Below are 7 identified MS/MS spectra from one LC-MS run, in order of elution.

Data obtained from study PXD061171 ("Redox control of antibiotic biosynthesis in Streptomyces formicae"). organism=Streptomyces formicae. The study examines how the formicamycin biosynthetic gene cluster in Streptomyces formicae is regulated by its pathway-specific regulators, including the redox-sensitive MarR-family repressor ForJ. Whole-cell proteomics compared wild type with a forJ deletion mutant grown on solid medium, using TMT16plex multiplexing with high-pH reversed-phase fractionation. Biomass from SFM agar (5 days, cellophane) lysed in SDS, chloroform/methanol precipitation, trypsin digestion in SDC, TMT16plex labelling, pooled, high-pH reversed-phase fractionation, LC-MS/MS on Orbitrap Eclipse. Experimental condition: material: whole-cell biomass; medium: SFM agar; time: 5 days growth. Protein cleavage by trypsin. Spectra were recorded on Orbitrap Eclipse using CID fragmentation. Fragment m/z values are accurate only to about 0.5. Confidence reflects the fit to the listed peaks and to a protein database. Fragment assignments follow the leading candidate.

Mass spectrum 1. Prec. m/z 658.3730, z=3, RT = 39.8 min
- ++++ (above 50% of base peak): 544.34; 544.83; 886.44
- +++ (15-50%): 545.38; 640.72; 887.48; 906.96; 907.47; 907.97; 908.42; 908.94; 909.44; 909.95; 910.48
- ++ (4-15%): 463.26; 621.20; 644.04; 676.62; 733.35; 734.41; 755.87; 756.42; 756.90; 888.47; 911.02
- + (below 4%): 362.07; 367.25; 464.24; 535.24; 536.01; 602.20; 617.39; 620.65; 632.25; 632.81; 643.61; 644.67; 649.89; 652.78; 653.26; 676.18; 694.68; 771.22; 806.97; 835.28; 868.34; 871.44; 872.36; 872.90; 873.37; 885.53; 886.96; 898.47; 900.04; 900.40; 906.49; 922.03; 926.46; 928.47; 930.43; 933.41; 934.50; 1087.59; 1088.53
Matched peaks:
1087.59 y7
544.34 y7^2
756.42 y11^2
463.26 b2
886.44 b6
871.44 y5-H2O
464.24 b2 isotope
1088.53 y7 isotope
ID: (tmtpro)-GTPPNDPTRPQGK(tmtpro)
Estimated confidence: very likely, 90%
Also possible: none
Cleavages seen: 2 of 12
Stretches of unproven order: G1-T2, P3-D6, P7-K13

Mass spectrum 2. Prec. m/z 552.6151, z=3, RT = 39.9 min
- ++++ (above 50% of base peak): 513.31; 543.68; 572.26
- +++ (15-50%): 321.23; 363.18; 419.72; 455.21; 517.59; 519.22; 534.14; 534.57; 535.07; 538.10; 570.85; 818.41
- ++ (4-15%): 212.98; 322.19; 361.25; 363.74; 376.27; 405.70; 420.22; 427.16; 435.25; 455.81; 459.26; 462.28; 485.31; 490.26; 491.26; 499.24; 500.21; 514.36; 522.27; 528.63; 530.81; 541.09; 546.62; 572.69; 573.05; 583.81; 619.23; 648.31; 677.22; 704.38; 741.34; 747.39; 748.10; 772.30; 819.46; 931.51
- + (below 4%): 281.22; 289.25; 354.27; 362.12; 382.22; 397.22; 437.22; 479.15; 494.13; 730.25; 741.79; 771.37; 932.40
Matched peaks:
361.25 y3
490.26 y4
619.23 y5
747.39 y6
818.41 y7
931.51 y8
572.26 y10^2
376.27 b1
513.31 b2
363.18 b4^2
419.72 b5^2
455.21 b6^2
519.22 b7^2
583.81 b8^2
648.31 b9^2
741.34 b11^2
485.31 a2
546.62 precursor-H2O^3
514.36 b2 isotope
819.46 y7 isotope
932.40 y8 isotope
ID: (tmtpro)-AHPDLAQEEGER
Estimated confidence: near certain, 99%
Also possible: none
Cleavages seen: 9 of 11
Stretches of unproven order: P3-D4, G10-E11

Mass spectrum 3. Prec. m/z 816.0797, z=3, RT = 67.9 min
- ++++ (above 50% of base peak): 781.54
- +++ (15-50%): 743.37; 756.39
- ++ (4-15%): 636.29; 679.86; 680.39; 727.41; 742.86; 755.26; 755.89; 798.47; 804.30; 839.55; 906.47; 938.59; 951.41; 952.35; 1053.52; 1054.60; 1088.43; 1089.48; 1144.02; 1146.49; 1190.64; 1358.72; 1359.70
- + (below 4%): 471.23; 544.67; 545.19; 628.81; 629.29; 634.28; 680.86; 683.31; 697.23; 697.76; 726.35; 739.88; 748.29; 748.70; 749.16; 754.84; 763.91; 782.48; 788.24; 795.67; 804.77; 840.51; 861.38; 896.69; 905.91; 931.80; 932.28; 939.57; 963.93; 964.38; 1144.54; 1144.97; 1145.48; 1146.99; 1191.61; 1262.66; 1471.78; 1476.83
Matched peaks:
471.23 y5
726.35 y8
839.55 y9
938.59 y10
1053.52 y11
1190.64 y12
1358.72 y14
679.86 y14^2
748.29 y15^2
905.91 y18^2
636.29 b3
951.41 b6
1088.43 b7
628.81 b9^2
754.84 b11^2
840.51 y9 isotope
939.57 y10 isotope
952.35 b6 isotope
1089.48 b7 isotope
1191.61 y12 isotope
ID: (tmtpro)-TDDGEEHPAHDVLAAIGAAPR
Estimated confidence: near certain, 99%
Also possible: none
Cleavages seen: 9 of 20
Stretches of unproven order: T1-D3, G4-E6, P8-A9, A14-I16, G17-R21

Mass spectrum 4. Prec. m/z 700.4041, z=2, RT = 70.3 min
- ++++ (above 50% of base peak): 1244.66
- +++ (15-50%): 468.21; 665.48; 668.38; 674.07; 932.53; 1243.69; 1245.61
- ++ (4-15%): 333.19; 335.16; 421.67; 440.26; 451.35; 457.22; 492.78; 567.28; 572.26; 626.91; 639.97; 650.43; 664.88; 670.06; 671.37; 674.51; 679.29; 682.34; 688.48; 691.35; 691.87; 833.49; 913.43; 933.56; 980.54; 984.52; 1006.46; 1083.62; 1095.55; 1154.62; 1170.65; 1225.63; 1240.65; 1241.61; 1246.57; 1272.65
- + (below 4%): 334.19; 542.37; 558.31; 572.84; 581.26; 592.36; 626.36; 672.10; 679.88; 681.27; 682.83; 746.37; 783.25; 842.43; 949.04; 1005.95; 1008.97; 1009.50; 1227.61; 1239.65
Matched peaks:
558.31 y6
833.49 y8
932.53 y9
468.21 b1
567.28 b2
842.43 b4
913.43 b5
984.52 b6
1083.62 b7
1154.62 b8
1225.63 b9
440.26 a1
691.35 precursor-H2O^2
933.56 y9 isotope
ID: (tmtpro)-YVQFAAVAAR
Estimated confidence: near certain, 99%
Also possible: none
Cleavages seen: 8 of 9
Stretches of unproven order: Q3-F4

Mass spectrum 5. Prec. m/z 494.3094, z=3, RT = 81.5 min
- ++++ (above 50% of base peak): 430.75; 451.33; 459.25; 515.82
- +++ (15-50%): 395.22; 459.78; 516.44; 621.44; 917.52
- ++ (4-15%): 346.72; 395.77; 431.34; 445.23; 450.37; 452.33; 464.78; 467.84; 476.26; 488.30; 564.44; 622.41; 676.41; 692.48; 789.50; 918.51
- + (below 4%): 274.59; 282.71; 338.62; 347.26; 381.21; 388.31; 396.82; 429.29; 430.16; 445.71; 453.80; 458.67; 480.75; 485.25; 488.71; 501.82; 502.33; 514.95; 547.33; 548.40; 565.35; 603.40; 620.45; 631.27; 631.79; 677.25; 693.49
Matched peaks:
451.33 y1
564.44 y2
282.71 y2^2
621.44 y3
692.48 y4
346.72 y4^2
676.41 b3
789.50 b4
395.22 b4^2
430.75 b5^2
917.52 b6
459.25 b6^2
515.82 b7^2
603.40 y3-H2O
450.37 b6-H2O^2
452.33 y1 isotope
565.35 y2 isotope
622.41 y3 isotope
677.25 b3 isotope
693.49 y4 isotope
918.51 b6 isotope
ID: (tmtpro)-AWNLAGLK(tmtpro)
Estimated confidence: near certain, 99%
Also possible: none
Cleavages seen: 5 of 7
Stretches of unproven order: A1-N3

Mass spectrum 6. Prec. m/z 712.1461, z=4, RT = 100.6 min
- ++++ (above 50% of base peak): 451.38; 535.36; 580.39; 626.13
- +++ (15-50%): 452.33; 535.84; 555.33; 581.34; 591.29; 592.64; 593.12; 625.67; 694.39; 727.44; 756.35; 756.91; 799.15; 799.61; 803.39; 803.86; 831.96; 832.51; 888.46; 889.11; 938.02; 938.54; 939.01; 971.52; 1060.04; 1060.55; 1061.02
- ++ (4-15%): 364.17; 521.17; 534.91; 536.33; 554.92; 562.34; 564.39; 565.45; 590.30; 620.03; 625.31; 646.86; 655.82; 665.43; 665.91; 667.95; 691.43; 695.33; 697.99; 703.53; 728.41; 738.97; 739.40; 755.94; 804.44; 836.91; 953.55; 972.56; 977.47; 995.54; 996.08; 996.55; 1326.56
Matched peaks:
451.38 y1
580.39 y2
727.44 y3
364.17 y3^2
971.52 y5
592.64 y7^2
889.11 y12^2
535.36 b4^2
665.43 b6^2
738.97 b7^2
803.86 b8^2
888.46 b10^2
938.02 b11^2
995.54 b12^2
1060.55 b13^2
562.34 y2-H2O
953.55 y5-H2O
452.33 y1 isotope
581.34 y2 isotope
728.41 y3 isotope
972.56 y5 isotope
ID: (tmtpro)-ANFK(tmtpro)PYFEGLVDEFEK(tmtpro)
Estimated confidence: near certain, 99%
Also possible: none
Cleavages seen: 11 of 15
Stretches of unproven order: A1-K4, P5-Y6

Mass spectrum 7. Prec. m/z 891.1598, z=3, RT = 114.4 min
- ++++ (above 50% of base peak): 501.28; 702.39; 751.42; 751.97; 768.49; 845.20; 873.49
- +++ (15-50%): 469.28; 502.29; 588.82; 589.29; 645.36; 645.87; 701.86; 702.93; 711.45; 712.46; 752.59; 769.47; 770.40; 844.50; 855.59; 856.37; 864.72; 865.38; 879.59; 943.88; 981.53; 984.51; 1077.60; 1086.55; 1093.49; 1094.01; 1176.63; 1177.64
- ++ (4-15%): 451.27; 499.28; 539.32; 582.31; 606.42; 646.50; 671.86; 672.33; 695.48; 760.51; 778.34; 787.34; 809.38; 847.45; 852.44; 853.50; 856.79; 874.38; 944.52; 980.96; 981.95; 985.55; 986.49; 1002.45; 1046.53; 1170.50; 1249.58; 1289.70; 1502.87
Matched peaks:
501.28 y4
711.45 y6
768.49 y7
984.51 y9
1170.50 y11
847.45 y16^2
1077.60 b8
1176.63 b9
1289.70 b10
702.39 b11^2
751.42 b12^2
809.38 b13^2
844.50 b14^2
1086.55 b19^2
1249.58 b22^2
980.96 b17^2 or y19-H2O^2
502.29 y4 isotope
769.47 y7 isotope
985.55 y9 isotope
1177.64 b9 isotope
ID: (tmtpro)-GLSMVDAVVLLVDASEGPLPQTR
Estimated confidence: very likely, 90%
Also possible: none
Cleavages seen: 12 of 22
Stretches of unproven order: G1-A7, S15-E16, P18-L19, P20-T22